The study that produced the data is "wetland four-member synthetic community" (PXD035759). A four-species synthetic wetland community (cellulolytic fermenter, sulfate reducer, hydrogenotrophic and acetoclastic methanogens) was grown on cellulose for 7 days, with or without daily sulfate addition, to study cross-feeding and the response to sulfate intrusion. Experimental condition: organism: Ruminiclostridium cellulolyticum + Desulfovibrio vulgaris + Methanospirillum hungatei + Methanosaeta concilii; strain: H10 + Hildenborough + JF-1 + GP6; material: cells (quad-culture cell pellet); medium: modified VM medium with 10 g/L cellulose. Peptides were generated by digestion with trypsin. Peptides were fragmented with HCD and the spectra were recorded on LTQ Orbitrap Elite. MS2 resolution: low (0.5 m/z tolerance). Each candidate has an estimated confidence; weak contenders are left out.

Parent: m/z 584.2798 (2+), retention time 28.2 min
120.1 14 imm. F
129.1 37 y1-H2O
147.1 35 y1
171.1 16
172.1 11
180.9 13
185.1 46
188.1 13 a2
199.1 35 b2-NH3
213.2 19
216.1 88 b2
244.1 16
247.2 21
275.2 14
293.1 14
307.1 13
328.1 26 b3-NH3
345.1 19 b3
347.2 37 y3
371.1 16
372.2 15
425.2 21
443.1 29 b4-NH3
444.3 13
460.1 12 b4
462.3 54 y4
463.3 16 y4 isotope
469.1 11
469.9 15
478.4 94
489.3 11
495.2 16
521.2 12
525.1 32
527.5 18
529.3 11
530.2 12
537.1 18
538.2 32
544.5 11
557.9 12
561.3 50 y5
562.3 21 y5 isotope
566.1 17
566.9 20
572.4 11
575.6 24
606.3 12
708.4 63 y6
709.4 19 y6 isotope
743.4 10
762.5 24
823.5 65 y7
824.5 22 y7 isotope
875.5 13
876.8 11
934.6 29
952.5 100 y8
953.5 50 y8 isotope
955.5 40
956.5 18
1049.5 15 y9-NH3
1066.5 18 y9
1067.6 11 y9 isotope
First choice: TNEDFVN(deam)SIK [99%]
Error: -0.4 ppm
Share of listed intensity explained: 52%
Backbone bonds with an ion: 8 of 9
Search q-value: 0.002
Source protein: Transcription termination factor Rho (rho, B8I1N0)
Protein's organism: Ruminiclostridium cellulolyticum